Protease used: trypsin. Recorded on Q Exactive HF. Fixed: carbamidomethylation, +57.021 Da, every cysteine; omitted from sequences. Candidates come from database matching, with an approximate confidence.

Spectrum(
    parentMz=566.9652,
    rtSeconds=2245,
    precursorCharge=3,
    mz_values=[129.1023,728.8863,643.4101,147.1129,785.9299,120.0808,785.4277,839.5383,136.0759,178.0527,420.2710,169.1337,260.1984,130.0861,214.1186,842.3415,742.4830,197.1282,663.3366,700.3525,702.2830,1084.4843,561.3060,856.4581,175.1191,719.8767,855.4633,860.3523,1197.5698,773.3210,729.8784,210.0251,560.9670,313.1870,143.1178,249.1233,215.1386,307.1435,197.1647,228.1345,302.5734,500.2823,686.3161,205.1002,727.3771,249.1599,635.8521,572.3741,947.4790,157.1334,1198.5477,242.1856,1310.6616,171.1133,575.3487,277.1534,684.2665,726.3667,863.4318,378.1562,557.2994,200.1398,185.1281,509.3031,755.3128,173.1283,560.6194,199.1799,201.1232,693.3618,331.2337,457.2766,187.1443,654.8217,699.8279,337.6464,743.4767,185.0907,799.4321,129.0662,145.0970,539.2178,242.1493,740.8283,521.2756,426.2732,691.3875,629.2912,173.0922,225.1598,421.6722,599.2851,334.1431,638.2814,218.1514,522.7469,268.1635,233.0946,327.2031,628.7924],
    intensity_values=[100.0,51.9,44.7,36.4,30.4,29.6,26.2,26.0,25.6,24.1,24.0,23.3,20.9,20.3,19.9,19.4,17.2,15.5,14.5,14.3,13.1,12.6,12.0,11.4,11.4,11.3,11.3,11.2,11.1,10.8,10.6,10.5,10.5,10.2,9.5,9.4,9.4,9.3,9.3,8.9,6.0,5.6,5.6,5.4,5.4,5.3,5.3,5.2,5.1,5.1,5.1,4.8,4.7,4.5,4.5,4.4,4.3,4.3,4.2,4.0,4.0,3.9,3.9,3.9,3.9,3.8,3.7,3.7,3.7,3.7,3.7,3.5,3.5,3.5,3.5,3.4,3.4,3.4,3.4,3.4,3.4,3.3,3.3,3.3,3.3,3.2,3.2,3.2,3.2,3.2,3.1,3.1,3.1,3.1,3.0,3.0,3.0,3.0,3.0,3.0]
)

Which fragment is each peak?
y1-18 = 129.1023 | y1-17 = 130.0861 | imm(Y) = 136.0759 | a2 = 145.0970 | y1 = 147.1129 | b2 = 173.0922 | y2-18 = 200.1398 | y2-17 = 201.1232 | y2 = 218.1514 | PVA internal = 268.1635 | ALQ internal = 313.1870 | y3 = 331.2337 | b8-18^2 = 378.1562 | y8^2 = 420.2710 | b9-18^2 = 421.6722 | ALQL internal = 426.2732 | b6 = 539.2178 | precursor-18^3 = 560.9670 | precursor-18^3 isotope = 561.3060 | y5 = 572.3741 | y6 = 643.4101 | b7-18 = 684.2665 | b7 = 702.2830 | y7 = 742.4830 | b8-18 = 755.3128 | b8 = 773.3210 | y8 = 839.5383 | b9-18 = 842.3415 | b9 = 860.3523

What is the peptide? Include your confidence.
1) TAGHGDYASPVALQLAK: high

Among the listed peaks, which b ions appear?
b2, b6, b7, b8 and b9.

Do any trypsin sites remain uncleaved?
Missed cleavages: none.